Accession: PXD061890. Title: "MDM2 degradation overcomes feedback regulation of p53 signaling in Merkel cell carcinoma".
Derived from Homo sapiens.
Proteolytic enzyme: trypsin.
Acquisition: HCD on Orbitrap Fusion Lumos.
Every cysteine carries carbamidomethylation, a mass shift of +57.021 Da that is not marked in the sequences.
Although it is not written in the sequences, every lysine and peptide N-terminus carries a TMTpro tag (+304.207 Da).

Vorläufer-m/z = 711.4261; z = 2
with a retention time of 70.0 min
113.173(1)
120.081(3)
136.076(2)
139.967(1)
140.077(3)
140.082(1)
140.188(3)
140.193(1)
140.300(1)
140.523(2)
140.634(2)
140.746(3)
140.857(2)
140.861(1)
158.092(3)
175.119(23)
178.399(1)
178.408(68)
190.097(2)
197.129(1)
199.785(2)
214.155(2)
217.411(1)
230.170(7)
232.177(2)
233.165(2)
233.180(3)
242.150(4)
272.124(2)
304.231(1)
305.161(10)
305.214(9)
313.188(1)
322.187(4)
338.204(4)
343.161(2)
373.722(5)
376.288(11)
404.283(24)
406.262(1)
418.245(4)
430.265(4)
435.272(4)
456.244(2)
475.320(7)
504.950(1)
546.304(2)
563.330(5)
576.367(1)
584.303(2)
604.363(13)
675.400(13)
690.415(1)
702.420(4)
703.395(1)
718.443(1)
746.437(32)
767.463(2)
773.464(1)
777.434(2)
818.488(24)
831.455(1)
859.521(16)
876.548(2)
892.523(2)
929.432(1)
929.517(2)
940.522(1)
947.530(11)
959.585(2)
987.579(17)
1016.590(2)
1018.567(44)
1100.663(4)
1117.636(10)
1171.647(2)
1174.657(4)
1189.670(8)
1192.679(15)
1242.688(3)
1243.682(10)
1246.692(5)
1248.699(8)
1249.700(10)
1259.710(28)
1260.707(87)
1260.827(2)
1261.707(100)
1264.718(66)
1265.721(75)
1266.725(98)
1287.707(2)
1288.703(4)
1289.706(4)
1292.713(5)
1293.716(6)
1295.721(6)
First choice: VAEAAIQIFR
Match probability: 99%
Mods: only the fixed ones
Formula: C59[13C]7H109N15[15N]2O17
Error: +1.0 ppm
Matched intensity: 30%
Source protein: Sister chromatid cohesion protein PDS5 homolog A (PDS5A, Q29RF7)
Residues: 694-703
Protein's organism: Homo sapiens
Precursor neutral mass: 1420.838 Da
Identified fragments:
- y1, 175.119
- y2, 322.187
- y3, 435.272
- y4, 563.330
- y7, 818.488
- y8, 947.530
- y9, 1018.567
- b1, 404.283
- b2, 475.320
- b3, 604.363
- b4, 675.400
- b5, 746.437
- b6, 859.521
- b7, 987.579
- b8, 1100.663
- y1-NH3, 158.092
- y2-NH3, 305.161
- y3-NH3, 418.245
- y4-NH3, 546.304
- y8-H2O, 929.517
- a1, 376.288
- a3, 576.367
- a5, 718.443
- a7, 959.585
- precursor-H2O(2+), 702.420
- int AEA, 272.124
- int AIQ, 313.188
- int AEAA, 343.161
- imm F, 120.081
- whole tag, 305.214